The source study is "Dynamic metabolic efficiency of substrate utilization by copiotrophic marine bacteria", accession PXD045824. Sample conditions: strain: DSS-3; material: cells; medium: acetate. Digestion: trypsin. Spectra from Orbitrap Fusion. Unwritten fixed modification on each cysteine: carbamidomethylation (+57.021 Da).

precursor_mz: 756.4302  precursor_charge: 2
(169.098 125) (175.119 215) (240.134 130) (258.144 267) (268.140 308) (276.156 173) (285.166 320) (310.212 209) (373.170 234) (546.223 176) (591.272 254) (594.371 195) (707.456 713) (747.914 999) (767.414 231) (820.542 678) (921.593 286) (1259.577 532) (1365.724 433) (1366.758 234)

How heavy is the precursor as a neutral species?
By the relation M = (m/z − 1.00728) × 2, M is 1510.846 Da.

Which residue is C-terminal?
Lysine, written K.

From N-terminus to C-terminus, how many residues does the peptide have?
The peptide is 13 residues long.

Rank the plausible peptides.
QRPIVIITSNNEK [almost certain]

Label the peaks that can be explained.
276.156 = y2, 591.272 = y5, 285.166 = b2, 594.371 = b5, 707.456 = b6, 820.542 = b7, 921.593 = b8, 258.144 = y2-H2O, 373.170 = y3-NH3, 1366.758 = y12-NH3, 268.140 = b2-NH3, 747.914 = parent-NH3²⁺, 310.212 = int(PIV)

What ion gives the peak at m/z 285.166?
The peak at m/z 285.166 comes from b2, that is, the first 2 residues (QR), charge 1+.